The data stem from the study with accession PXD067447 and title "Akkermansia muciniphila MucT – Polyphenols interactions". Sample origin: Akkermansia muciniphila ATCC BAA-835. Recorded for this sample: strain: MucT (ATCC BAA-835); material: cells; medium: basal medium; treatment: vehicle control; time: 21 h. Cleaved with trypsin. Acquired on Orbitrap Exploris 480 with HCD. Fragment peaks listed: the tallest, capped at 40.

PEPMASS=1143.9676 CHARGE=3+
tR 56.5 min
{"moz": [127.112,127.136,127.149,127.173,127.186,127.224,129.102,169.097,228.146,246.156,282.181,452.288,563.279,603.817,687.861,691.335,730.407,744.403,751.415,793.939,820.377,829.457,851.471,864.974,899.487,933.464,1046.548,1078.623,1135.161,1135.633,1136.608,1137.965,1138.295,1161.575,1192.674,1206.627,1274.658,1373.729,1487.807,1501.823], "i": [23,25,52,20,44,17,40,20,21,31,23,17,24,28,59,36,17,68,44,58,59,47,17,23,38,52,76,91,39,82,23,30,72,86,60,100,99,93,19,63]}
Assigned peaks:
mz,ion
246.156,y2
563.279,y5
691.335,y6
820.377,y7
933.464,y8
1046.548,y9
1161.575,y10
1274.658,y11
1373.729,y12
1501.823,y13
751.415,y13 2+
851.471,y15 2+
228.146,b2
1206.627,b11
603.817,b11 2+
687.861,b13 2+
1487.807,b14
744.403,b14 2+
793.939,b15 2+
829.457,b16 2+
864.974,b17 2+
1078.623,b21 2+
1135.161,b22 2+
1192.674,b23 2+
730.407,b6-H2O
899.487,b18-H2O 2+
1137.965,prec-H2O 3+
1138.295,prec-NH3 3+
169.097,int AP
282.181,int PAI
452.288,int PAIVA
What it could be: {"ARPYLFSNSVAPAIVAASIKVLDLLEQSTEAR": "very strong"}
Elemental formula: C154H253N41O47
Calculated monoisotopic mass: 3428.8668 Da
Precursor mass error: +4.1 ppm
Bond coverage: 17 of 31
Source protein: 2-amino-3-ketobutyrate coenzyme A ligase (kbl, B2ULD3)
Residues: 269-300
Precursor neutral mass: 3428.881 Da